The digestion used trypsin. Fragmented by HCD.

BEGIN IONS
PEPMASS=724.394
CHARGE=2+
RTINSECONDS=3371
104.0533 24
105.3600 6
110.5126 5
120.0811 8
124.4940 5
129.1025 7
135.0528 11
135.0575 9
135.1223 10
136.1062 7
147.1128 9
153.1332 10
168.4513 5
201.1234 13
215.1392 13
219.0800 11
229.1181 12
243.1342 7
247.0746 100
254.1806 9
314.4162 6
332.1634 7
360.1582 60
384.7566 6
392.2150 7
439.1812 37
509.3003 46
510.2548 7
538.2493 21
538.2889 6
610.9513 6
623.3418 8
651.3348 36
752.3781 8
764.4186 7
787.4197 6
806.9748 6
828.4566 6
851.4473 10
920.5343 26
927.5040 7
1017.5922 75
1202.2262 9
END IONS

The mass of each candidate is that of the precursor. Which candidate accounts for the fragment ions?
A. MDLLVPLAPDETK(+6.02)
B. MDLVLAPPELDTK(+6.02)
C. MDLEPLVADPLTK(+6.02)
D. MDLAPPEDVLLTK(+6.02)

The answer is D. Ion types: b and y; matched: 4 for A, 4 for B, 4 for C and 7 for D.

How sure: 99%
Annotation: 153.1332 y1, 254.1806 y2, 920.5343 y8, 1017.5922 y9, 509.3003 y9^2, 247.0746 b2, 360.1582 b3, 135.1223 y1-18, 136.1062 y1-17, 219.0800 a2, 332.1634 a3, 201.1234 int(DL-28), 215.1392 int(LT), 229.1181 int(DL), 439.1812 int(PPED), 538.2493 int(PPEDV), 651.3348 int(PPEDVL), 104.0533 immonium M